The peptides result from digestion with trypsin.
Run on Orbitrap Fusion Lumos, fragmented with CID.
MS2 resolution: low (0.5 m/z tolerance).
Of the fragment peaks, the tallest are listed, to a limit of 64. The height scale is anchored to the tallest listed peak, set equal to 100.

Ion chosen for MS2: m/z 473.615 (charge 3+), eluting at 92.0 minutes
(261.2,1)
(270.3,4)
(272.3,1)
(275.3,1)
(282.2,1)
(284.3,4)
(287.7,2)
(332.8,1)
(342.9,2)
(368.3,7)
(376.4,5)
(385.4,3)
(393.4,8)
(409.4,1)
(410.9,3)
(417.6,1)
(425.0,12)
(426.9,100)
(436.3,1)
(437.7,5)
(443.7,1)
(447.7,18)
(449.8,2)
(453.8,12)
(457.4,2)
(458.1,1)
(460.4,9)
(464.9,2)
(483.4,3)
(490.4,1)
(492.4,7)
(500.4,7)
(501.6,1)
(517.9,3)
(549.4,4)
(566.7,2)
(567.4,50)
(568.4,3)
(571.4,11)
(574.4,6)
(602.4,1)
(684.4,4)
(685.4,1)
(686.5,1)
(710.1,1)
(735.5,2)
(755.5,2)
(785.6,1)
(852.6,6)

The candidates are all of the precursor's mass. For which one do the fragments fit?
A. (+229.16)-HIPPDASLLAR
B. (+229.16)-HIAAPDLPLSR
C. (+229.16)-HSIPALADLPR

(+229.16)-HSIPALADLPR, option C. b and y ions matched to peaks: 0 for A, 1 for B and 20 for C.

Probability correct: 99%
Peak identities: 385.4 -> y3 | 500.4 -> y4 | 571.4 -> y5 | 684.4 -> y6 | 852.6 -> y8 | 426.9 -> y8(2+) | 567.4 -> b3 | 284.3 -> b3(2+) | 735.5 -> b5 | 425.0 -> b6(2+) | 460.4 -> b7(2+) | 574.4 -> b9(2+) | 549.4 -> b3-H2O | 568.4 -> b3 M+1 | 685.4 -> y6 M+1